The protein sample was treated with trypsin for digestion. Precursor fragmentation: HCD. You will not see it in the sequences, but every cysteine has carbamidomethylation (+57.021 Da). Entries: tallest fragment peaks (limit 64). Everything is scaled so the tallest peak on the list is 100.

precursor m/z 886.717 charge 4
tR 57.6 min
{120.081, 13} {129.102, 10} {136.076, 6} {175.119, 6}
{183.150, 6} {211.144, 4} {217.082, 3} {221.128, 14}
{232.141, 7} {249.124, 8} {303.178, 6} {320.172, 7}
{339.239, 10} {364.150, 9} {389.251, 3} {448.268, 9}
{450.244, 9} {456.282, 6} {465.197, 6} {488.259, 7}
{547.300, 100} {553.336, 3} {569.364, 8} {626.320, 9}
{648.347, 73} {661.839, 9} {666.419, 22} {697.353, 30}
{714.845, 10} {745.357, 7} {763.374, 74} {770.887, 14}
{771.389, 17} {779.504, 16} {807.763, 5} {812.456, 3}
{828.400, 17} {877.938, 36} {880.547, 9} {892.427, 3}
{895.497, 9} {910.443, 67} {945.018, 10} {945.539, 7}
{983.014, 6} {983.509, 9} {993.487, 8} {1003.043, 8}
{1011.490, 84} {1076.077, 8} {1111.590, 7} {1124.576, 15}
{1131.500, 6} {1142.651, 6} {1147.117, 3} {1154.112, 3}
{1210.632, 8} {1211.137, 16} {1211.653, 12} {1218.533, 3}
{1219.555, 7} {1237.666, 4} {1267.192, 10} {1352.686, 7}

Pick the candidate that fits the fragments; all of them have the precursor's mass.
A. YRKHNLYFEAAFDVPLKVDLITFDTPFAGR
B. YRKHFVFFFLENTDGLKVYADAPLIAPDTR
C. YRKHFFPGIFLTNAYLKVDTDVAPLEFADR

Selected: A, YRKHNLYFEAAFDVPLKVDLITFDTPFAGR. The b and y ions that match come to 32 for A, 3 for B and 3 for C.

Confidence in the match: confident, 99%
Ions assigned: 120.08 [imm. F] | 136.08 [imm. Y] | 175.12 [y1+] | 183.15 [int(PL-CO)] | 211.14 [int(PL)] | 217.08 [int(DT)] | 221.13 [int(TF-CO)] | 232.14 [y2+] | 249.12 [int(TF)] | 303.18 [y3+] | 320.17 [b2+] | 339.24 [int(PLK)] | 364.15 [int(TFD)] | 448.27 [b3+] | 450.24 [y4+] | 456.28 [int(LKVD)] | 465.20 [int(TFDT)] | 488.26 [b7++] | 547.30 [y5+] | 553.34 [int(PLKVD)] | 626.32 [b9++] | 648.35 [y6+] | 661.84 [b10++] | 666.42 [int(PLKVDL)] | 697.35 [b11++] | 745.36 [y7-H2O+] | 763.37 [y7+] | 770.89 [b12++] | 771.39 [b12++ M+1] | 812.46 [b6+] | 828.40 [b13++] | 877.94 [b14++] | 892.43 [y8-H2O+] | 895.50 [y16++] | 910.44 [y8+] | 945.02 [y17++] | 983.01 [b16++] | 983.51 [b16++ M+1] | 993.49 [y9-H2O+] | 1011.49 [y9+] | 1076.08 [y19++] | 1111.59 [y20++] | 1124.58 [y10+] | 1147.12 [y21++] | 1154.11 [b19++] | 1210.63 [b20++] | 1211.14 [b20++ M+1] | 1211.65 [y22++] | 1237.67 [y11+] | 1267.19 [b21++] | 1352.69 [y12+]